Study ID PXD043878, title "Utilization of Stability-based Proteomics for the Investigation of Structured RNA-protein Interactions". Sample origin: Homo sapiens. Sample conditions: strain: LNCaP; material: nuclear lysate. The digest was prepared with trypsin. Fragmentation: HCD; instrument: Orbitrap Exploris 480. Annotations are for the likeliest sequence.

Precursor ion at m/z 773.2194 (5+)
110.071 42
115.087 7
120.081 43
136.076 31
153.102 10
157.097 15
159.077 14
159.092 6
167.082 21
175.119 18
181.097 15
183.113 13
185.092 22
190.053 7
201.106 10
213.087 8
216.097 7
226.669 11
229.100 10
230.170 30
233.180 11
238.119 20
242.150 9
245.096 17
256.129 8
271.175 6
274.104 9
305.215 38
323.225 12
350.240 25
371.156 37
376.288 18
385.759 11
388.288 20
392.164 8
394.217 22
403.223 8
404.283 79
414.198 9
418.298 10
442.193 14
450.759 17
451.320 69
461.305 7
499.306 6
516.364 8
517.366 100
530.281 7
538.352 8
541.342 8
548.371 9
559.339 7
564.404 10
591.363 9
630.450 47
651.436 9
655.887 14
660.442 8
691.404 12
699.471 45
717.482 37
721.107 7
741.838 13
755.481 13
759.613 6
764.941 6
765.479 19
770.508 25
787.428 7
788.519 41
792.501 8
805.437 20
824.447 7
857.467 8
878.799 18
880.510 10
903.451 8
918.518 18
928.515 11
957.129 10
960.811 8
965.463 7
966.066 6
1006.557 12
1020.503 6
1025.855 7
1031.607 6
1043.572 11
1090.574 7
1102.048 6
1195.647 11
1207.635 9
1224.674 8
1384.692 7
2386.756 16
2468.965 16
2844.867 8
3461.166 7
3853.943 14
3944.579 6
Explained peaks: y1 at 451.320; y2 at 564.404; y3 at 651.436; y4 at 765.479; y5 at 880.510; y6 at 1043.572; y10²⁺ at 928.515; y12²⁺ at 1006.557; b1 at 404.283; b2 at 517.366; b3 at 630.450; b4 at 717.482; b5 at 788.519; b4-H2O at 699.471; b5-H2O at 770.508; a1 at 376.288; internal GV at 157.097; internal SA at 159.077; internal PS-H2O at 167.082; internal PS at 185.092; internal PM-CO at 201.106; internal PM at 229.100; internal SAP-H2O at 238.119; internal SAP at 256.129; internal SAD at 274.104; internal PSAD at 371.156; internal PSADA at 442.193; Imm-H at 110.071; Imm-F at 120.081; Imm-Y at 136.076; intact tag at 305.215
Peptide candidates:
1. [TMTpro]-VIISAPSADAPMFVM[Oxidation]GVNHEK[TMTpro]YDNSLK[TMTpro]	50%
2. [TMTpro]-VIISAPSADAPM[Oxidation]FVMGVNHEK[TMTpro]YDNSLK[TMTpro]	50%
The fragments leave the site open.
Source protein: Glyceraldehyde-3-phosphate dehydrogenase (GAPDH, P04406)
Residues: 119-145